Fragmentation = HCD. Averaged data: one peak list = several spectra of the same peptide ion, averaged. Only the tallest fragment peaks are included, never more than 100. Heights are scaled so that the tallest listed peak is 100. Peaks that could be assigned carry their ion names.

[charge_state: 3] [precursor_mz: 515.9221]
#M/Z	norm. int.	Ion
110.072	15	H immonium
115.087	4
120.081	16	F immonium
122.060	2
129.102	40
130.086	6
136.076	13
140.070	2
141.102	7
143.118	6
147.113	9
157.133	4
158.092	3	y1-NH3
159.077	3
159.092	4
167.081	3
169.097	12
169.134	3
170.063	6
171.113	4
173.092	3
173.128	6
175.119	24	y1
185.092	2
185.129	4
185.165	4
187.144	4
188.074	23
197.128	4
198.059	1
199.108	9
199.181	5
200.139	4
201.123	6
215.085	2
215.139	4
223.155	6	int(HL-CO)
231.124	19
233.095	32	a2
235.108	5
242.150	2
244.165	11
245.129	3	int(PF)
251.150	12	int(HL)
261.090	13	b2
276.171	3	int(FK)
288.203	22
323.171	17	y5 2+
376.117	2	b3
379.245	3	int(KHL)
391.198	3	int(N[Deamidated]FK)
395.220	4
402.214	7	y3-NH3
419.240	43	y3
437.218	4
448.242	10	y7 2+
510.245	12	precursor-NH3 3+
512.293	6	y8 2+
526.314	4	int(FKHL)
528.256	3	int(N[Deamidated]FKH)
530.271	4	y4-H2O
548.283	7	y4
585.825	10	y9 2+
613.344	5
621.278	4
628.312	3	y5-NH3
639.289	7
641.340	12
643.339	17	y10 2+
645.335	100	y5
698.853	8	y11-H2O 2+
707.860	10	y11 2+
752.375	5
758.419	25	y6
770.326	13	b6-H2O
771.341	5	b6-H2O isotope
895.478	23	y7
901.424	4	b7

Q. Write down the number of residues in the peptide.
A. The peptide has 12 residues.

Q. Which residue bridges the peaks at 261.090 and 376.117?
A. The gap comes to 115.027. The residue that fits is asparagine (N) with deamidation, residue mass 115.027.

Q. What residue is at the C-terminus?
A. Residue: arginine (R).

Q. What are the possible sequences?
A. MEN[Deamidated]FKHLPEPFR 0.99

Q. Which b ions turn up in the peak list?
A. b2, b3 and b7.

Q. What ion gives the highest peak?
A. That's y5 at m/z 645.335, in other words the last 5 residues (PEPFR), charge 1+.

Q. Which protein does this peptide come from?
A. Tryptophanase (tnaA, P0A853), residues 1 to 12.

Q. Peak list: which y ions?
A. y1, y3, y4, y5, y6, y7, y8, y9, y10 and y11.